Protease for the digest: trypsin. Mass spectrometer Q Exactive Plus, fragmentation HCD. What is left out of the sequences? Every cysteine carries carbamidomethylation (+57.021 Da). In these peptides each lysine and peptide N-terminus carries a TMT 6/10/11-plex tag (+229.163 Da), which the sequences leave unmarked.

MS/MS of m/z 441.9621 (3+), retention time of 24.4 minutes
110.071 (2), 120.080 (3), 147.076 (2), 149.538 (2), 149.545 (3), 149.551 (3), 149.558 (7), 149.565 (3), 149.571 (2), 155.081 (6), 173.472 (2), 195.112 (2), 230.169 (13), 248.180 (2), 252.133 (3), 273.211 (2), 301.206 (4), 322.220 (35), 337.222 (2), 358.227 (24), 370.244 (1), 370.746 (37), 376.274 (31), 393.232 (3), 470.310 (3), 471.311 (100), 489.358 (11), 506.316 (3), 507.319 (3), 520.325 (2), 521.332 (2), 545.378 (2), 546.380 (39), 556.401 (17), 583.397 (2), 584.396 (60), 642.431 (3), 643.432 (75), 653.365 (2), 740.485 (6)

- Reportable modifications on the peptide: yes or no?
  No modification to report.

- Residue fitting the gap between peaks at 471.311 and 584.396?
  Measured gap 113.085 versus residue mass 113.084: a match to leucine or isoleucine (L/I).

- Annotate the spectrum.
  376.27: y1 +K, 489.36: y2 +I, 546.38: y3 +G, 643.43: y4 +P, 322.22: y4^2, 740.49: y5 +P, 370.75: y5^2, 301.21: b1 +A, 358.23: b2 +G, 471.31: b3 +L, 584.40: b4 +I, 273.21: a1, 556.40: a4, 155.08: int PG, 195.11: int PP, 252.13: int PPG, 230.17: cleaved tag

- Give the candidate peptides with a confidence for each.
  1) AGLIPPGIK (prob. 99%)

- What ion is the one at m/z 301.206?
  It is b1 at m/z 301.206: the first residue (A), charge 1+.

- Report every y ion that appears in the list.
  y1, y2, y3, y4 and y5.

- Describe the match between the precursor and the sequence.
  We calculate m/z 441.9637, so the error is -3.5 ppm.